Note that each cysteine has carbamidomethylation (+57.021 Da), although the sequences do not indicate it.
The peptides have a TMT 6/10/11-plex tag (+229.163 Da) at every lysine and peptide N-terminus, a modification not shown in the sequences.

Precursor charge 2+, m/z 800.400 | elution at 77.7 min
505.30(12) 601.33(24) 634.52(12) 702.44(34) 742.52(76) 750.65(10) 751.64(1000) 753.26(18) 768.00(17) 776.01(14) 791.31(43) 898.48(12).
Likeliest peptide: ELETPS[+79.9663]EEK
Match probability: 90%
Other candidates: ELET[+79.9663]PSEEK - 5%
Chemical formula: C60[13C]8H113N12[15N]2O27P | Intensity explained: 86% | Backbone bonds with an ion: 2 of 8 | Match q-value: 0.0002 | Neutral mass: 1598.785 Da | Residues whose order the peaks leave open: E1-E3, P5-K9
Fragment ions for the first candidate: 751.64: precursor-H3PO4(2+), 791.31: precursor-H2O(2+), 702.44: b4, 601.33: b3

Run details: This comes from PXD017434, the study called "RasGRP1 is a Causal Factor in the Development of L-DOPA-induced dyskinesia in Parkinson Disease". The origin of the sample is Mus musculus. Sample conditions: material: striatum; treatment: L-DOPA; extract: phosphopeptide enrichment (Fe-NTA). The enzyme used for digestion was trypsin. Measured on Orbitrap Fusion (CID). MS2 resolution: low (0.5 m/z tolerance).